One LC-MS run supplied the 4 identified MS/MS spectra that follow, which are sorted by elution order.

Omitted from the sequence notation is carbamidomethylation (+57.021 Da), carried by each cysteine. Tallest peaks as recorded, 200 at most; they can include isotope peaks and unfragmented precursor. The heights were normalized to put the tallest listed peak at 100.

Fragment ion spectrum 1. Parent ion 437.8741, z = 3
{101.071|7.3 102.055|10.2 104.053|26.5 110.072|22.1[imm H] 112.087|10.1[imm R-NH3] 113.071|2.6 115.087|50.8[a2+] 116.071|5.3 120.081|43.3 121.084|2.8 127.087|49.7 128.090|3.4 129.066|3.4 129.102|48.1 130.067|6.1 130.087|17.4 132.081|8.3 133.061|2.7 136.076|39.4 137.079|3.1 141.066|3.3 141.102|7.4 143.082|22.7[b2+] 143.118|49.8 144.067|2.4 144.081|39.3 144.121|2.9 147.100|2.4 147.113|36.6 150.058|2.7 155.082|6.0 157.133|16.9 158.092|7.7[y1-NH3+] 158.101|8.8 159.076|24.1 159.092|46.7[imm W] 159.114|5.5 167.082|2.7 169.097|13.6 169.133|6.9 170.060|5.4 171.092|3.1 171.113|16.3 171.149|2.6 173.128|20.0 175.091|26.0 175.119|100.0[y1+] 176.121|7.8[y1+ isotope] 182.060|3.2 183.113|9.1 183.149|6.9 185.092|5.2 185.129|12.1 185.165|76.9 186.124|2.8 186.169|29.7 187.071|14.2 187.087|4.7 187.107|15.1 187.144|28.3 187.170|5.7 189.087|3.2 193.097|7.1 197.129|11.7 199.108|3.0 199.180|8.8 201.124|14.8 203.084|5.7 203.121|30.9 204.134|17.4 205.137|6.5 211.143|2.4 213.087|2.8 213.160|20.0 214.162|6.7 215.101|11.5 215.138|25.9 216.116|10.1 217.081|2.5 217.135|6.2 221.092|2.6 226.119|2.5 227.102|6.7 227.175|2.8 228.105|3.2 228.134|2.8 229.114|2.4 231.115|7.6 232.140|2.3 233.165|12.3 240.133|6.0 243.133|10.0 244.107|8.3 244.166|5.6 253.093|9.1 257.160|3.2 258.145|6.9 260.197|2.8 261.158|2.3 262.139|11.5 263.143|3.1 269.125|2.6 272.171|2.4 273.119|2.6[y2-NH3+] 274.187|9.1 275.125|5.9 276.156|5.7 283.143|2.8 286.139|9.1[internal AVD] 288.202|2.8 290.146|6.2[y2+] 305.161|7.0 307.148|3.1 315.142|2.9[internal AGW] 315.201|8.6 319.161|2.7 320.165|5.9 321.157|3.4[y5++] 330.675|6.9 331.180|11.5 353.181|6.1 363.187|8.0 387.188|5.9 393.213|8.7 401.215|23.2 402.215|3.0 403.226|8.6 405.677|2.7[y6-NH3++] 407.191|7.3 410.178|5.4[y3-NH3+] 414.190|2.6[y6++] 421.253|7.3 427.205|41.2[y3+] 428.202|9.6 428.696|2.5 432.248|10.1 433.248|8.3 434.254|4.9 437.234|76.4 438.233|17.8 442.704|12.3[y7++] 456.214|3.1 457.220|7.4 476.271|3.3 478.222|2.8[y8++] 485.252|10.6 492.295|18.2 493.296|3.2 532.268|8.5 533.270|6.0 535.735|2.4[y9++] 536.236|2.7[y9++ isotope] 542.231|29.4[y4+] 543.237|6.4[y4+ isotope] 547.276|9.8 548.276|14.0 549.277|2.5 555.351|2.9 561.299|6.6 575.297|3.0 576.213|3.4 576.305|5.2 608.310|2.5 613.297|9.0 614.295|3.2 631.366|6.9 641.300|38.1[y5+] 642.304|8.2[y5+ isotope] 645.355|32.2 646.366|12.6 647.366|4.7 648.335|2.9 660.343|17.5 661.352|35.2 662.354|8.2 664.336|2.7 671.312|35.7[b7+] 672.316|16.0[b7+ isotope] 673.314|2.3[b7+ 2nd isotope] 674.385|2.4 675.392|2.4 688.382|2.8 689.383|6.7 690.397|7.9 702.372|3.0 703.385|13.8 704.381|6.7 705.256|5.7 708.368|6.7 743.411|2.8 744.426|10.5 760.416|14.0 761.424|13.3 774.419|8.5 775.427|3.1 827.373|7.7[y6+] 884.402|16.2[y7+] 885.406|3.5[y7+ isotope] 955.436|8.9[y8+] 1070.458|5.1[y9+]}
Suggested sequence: AAVDAGWVDHDR (0.99)
Precursor mass error: +0.1 ppm
Intensity explained: 24%
Precursor neutral mass: 1310.600 Da

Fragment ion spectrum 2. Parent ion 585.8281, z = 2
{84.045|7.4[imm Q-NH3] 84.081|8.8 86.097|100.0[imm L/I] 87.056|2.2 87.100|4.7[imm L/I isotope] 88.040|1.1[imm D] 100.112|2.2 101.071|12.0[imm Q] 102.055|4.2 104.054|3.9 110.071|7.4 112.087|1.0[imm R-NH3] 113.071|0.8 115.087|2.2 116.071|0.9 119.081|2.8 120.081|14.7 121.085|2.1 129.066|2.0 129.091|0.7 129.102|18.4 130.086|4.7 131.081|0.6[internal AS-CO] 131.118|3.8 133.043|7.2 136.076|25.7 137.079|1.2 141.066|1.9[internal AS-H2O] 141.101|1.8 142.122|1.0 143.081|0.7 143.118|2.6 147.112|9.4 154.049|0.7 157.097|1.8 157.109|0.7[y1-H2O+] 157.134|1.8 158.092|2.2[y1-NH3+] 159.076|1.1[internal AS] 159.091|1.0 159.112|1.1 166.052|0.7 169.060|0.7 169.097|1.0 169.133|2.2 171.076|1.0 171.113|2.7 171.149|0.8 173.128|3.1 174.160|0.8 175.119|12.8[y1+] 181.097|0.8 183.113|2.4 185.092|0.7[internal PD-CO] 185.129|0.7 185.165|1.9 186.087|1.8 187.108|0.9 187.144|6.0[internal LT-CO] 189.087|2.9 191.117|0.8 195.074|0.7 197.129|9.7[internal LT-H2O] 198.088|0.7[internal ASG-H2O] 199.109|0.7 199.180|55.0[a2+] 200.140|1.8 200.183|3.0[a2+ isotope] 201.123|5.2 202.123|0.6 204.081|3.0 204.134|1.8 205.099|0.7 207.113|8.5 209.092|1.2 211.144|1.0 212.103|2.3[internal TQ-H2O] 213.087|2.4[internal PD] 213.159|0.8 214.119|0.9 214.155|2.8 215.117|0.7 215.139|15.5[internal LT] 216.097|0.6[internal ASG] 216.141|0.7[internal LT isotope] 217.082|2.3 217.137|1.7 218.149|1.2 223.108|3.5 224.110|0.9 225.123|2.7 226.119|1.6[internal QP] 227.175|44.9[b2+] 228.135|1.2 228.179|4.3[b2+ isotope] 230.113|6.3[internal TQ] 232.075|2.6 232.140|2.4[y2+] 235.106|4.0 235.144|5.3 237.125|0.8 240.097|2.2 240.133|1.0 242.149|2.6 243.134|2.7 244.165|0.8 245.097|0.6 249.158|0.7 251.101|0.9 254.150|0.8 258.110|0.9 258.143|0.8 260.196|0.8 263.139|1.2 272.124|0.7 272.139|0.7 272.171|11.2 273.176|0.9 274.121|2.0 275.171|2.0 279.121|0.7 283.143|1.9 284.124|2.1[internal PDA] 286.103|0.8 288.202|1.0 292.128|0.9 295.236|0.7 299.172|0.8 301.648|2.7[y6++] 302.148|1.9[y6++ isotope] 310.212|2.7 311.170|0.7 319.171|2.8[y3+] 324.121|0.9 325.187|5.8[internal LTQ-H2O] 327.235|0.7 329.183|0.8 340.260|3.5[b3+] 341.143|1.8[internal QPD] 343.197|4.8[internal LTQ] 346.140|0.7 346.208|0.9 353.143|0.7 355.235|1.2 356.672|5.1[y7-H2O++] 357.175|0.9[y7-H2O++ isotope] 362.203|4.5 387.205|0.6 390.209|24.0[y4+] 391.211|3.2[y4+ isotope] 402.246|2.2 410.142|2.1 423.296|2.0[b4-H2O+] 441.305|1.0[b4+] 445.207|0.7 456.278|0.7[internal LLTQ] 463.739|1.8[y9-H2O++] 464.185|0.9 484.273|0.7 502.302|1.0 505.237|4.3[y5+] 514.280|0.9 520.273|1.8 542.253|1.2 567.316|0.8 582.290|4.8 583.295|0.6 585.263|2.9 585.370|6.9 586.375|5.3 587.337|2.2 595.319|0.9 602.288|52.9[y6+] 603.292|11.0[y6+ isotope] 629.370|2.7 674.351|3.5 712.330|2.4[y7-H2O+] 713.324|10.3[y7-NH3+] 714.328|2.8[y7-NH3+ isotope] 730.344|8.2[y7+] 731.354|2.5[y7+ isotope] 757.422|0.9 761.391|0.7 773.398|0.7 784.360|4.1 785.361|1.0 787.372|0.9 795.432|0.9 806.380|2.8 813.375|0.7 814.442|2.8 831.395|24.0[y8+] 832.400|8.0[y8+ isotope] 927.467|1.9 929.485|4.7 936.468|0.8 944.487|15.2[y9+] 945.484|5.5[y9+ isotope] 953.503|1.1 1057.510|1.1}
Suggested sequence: LLLTQPDASGR (0.99)
Precursor mass error: +1.0 ppm
Intensity explained: 60%
Precursor neutral mass: 1169.642 Da

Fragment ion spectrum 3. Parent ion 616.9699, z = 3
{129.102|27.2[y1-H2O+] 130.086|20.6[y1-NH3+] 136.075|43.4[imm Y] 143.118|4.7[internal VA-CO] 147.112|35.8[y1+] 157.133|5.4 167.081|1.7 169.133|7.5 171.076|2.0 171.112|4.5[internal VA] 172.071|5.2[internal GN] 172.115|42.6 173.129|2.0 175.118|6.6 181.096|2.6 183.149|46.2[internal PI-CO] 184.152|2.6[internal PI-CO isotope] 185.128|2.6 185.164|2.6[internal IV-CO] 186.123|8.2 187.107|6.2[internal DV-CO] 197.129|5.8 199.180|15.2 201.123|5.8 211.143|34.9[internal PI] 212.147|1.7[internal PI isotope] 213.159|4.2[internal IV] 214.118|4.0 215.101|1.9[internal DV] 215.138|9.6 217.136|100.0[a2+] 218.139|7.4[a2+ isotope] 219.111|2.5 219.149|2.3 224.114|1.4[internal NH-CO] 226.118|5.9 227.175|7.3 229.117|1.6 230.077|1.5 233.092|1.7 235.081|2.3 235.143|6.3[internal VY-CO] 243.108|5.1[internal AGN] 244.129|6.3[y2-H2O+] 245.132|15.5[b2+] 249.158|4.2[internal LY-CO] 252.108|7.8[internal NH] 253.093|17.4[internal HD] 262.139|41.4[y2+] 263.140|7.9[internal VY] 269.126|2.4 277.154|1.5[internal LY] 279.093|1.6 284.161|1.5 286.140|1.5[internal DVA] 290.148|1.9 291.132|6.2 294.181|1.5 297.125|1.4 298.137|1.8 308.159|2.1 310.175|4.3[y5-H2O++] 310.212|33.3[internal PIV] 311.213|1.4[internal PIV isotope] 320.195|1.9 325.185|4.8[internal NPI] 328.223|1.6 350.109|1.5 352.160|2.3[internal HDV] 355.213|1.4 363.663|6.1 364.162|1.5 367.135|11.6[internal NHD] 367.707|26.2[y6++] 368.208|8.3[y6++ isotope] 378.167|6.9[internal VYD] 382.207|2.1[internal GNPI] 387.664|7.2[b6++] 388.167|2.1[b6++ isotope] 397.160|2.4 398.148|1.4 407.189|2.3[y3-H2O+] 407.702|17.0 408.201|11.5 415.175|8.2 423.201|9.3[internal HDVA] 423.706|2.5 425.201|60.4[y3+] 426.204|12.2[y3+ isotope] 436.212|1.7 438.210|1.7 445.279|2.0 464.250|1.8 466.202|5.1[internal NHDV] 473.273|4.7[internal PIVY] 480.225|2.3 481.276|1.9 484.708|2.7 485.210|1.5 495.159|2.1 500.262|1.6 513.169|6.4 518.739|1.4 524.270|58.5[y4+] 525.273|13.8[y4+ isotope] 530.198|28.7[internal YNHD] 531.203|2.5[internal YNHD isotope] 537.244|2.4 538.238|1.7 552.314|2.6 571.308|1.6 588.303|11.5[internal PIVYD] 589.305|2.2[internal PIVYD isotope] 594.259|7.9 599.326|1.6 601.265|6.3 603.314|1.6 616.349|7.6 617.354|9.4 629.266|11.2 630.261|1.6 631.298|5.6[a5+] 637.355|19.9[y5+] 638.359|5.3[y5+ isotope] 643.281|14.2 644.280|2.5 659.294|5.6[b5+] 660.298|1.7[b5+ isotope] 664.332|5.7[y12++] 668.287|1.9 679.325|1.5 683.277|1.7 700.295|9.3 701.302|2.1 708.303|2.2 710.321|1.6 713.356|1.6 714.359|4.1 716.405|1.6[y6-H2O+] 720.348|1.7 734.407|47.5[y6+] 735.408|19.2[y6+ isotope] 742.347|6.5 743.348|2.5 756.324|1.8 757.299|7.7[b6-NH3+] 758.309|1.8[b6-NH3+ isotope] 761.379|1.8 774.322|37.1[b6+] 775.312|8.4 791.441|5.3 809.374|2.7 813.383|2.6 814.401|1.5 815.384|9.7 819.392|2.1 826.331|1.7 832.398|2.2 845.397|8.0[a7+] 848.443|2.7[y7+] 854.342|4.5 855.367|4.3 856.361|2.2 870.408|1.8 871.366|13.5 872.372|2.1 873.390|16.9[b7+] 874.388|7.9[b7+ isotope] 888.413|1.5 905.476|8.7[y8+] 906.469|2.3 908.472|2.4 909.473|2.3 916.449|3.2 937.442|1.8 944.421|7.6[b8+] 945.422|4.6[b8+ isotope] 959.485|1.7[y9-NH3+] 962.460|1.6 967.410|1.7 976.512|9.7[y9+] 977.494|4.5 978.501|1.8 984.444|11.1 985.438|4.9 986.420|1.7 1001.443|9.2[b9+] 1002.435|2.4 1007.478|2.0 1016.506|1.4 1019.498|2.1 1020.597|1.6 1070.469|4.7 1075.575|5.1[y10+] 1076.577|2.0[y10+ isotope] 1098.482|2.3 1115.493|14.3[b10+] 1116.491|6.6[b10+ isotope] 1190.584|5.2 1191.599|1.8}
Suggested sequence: MLYNHDVAGNPIVYDK (0.99)
Precursor mass error: +0.1 ppm
Intensity explained: 68%
Precursor neutral mass: 1847.888 Da

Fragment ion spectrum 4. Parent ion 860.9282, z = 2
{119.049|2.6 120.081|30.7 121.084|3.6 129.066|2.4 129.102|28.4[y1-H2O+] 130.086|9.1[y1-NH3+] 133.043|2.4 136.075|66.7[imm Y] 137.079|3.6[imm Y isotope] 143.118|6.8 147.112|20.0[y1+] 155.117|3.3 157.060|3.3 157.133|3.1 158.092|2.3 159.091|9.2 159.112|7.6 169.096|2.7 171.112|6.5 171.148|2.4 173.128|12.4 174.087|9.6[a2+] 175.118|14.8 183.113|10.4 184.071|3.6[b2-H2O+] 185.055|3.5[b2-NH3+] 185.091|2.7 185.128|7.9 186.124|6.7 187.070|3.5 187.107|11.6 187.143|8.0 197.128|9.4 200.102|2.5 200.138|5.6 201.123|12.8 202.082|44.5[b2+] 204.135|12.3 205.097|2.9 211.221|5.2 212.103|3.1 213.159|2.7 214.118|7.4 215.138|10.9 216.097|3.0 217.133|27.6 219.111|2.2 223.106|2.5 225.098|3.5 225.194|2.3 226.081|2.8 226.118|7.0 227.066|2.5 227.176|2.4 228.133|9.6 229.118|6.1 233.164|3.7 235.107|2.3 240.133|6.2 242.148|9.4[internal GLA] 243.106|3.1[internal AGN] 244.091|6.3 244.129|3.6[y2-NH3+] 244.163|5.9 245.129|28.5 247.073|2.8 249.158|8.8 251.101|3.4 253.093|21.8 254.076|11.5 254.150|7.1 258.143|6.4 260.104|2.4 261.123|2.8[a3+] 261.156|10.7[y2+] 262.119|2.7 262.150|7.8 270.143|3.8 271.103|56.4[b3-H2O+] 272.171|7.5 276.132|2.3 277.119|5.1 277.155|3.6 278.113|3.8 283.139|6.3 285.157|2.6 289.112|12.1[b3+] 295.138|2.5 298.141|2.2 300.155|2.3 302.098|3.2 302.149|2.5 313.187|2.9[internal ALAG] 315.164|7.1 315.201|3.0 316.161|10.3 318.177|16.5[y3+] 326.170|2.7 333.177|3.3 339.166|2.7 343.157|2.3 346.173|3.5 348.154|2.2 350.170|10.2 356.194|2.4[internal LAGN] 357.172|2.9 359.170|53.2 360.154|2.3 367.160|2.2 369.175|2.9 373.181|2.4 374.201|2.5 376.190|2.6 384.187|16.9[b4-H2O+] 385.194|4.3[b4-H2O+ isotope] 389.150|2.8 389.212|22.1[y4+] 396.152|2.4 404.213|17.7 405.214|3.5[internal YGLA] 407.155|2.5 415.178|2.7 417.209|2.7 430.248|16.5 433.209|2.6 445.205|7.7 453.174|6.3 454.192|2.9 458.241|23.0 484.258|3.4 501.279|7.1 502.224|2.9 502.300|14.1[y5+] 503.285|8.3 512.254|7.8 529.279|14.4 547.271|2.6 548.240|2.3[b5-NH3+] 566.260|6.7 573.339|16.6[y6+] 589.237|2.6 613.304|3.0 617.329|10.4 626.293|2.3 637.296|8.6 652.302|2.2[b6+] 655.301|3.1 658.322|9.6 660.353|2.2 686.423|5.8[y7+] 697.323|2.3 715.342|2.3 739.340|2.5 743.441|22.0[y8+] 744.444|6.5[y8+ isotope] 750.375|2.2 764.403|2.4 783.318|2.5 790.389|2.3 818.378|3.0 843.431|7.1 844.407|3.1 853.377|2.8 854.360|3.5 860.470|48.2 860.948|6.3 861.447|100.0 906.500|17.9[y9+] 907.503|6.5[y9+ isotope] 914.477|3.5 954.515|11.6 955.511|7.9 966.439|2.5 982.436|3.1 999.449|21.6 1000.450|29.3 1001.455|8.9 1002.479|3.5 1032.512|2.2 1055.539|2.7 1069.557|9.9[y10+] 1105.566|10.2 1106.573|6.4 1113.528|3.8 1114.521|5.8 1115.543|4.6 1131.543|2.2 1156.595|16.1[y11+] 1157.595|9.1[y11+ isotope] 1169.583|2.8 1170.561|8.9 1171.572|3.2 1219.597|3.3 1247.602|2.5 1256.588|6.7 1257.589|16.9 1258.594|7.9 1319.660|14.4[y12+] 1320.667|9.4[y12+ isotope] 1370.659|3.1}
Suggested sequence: NSSIYSYYGLALAGNK (0.99)
Precursor mass error: -2.9 ppm
Intensity explained: 30%
Precursor neutral mass: 1719.842 Da

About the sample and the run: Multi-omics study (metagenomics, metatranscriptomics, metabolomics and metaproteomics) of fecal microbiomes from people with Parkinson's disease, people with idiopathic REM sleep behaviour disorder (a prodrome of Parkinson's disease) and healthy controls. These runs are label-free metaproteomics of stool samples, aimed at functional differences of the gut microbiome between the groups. Experimental condition: organism: human gut metagenome; material: feces. Protease for the digest: trypsin. Spectra from Q Exactive HF.